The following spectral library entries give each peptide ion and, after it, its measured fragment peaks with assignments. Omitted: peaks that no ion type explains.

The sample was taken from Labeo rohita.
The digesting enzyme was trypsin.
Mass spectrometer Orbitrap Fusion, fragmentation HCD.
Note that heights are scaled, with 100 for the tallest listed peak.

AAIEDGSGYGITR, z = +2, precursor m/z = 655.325
136.074 = 69 "immonium Y"
175.117 = 42 "y1"
256.161 = 14 "b3"
666.347 = 30 "y6"
753.378 = 18 "y7"
810.401 = 43 "y8"
925.429 = 100 "y9"
1054.466 = 100 "y10"
1167.560 = 31 "y11"
Confidence: 0.99

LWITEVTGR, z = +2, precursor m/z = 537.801
159.090 = 10 "immonium W"
173.127 = 5 "int. VT-CO"
175.117 = 10 "y1"
201.122 = 7 "int. VT"
215.137 = 6 "int. IT"
272.174 = 41 "a2"
300.168 = 55 "b2"
333.185 = 5 "y3"
432.254 = 10 "y4"
561.295 = 14 "y5"
662.341 = 74 "y6"
775.423 = 100 "y7"
961.500 = 9 "y8"
Confidence: 0.99

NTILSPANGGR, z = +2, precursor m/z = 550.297
175.117 = 7 "y1"
183.111 = 4 "int. LS-H2O"
188.102 = 23 "a2"
198.086 = 20 "b2-H2O"
201.122 = 4 "int. LS"
216.096 = 39 "b2"
286.150 = 6 "y6²⁺"
301.186 = 5 "a3"
311.169 = 27 "b3-H2O"
329.180 = 23 "b3"
442.262 = 5 "b4"
554.264 = 5 "y6-NH3"
571.290 = 58 "y6"
658.321 = 81 "y7"
771.404 = 100 "y8"
884.484 = 33 "y9"
Confidence: 0.99

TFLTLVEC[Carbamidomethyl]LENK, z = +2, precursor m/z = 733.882
120.080 = 19 "immonium F"
129.101 = 12 "y1-H2O"
147.112 = 6 "y1"
187.142 = 10 "int. LT-CO"
201.122 = 23 "int. VE-CO"
215.138 = 13 "int. LT"
221.127 = 100 "a2"
229.117 = 15 "int. VE"
249.121 = 68 "b2"
261.155 = 21 "y2"
342.197 = 12 "int. LVE"
362.204 = 18 "b3"
372.183 = 9 "y3-H2O"
390.198 = 8 "y3"
445.241 = 19 "b4-H2O"
463.252 = 8 "b4"
503.280 = 12 "y4"
663.308 = 14 "y5"
792.351 = 35 "y6"
891.416 = 43 "y7"
1004.498 = 37 "y8"
1105.546 = 57 "y9"
1218.630 = 29 "y10"
Confidence: 0.99

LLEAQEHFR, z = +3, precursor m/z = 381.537
101.070 = 19 "immonium Q"
102.054 = 17 "immonium E"
110.070 = 35 "immonium H"
120.080 = 100 "immonium F"
175.118 = 59 "y1"
199.179 = 61 "a2"
215.138 = 42 "int. LE-CO"
243.133 = 24 "int. LE"
322.186 = 58 "y2"
349.672 = 18 "y5-H2O²⁺"
350.164 = 32 "y5-NH3²⁺"
449.710 = 24 "y7-H2O²⁺"
459.244 = 68 "y3"
588.286 = 60 "y4"
699.319 = 23 "y5-NH3"
716.345 = 41 "y5"
787.381 = 62 "y6"
916.422 = 24 "y7"
Confidence: 0.99